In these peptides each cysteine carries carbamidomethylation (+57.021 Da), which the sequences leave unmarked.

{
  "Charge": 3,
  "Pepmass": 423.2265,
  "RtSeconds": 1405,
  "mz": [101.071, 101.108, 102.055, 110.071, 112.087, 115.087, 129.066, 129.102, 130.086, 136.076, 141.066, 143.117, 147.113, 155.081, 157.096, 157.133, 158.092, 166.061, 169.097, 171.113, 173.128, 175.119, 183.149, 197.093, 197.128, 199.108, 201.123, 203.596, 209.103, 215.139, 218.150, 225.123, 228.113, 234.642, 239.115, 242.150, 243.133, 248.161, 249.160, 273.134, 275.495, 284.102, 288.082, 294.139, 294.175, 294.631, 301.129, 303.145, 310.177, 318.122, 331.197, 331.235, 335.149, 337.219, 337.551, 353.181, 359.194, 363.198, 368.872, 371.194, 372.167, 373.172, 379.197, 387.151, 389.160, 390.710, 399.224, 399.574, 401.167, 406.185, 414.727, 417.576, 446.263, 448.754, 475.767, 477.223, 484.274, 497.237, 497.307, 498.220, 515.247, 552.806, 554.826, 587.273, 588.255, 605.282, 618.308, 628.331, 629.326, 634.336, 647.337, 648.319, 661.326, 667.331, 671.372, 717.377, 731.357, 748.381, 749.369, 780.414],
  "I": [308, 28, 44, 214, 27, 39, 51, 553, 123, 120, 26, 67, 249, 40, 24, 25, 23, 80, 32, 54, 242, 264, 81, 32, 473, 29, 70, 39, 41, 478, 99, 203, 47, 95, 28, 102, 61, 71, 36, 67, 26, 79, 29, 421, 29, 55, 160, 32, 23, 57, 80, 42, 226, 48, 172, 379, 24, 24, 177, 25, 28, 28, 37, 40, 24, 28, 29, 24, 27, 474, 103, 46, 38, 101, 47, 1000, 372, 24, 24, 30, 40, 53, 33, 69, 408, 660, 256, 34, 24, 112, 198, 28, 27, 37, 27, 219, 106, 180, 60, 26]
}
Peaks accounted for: [(175.12, "y1"), (234.64, "y3++"), (399.22, "y6++"), (448.75, "y7++"), (484.27, "y8++"), (552.81, "y9++"), (368.87, "y9+++"), (301.13, "b2"), (372.17, "b3"), (158.09, "y1-NH3"), (667.33, "y5-NH3"), (780.41, "y6-NH3"), (390.71, "y6-NH3++"), (475.77, "y8-NH3++"), (273.13, "a2"), (634.34, "parent++"), (102.06, "imm E"), (110.07, "imm H"), (112.09, "imm R-NH3"), (136.08, "imm Y")]
Candidate peptides:
1) YHAVISEHRR [strong]
PTMs: none | Molecular formula: C55H86N20O15 | Theoretical neutral mass: 1266.6582 Da | Precursor error: -0.4 ppm | Organism: Mus musculus | Precursor neutral mass: 1266.658 Da | Order not fixed by the main ion series: I5-E7, H8-R9

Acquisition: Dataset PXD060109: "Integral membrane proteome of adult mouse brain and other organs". The sample under study is from Mus musculus. Sample details: genotype: wild type; material: heart; extract: integral membrane fraction (carbonate-extracted); time: adult. Proteins were proteolysed with trypsin.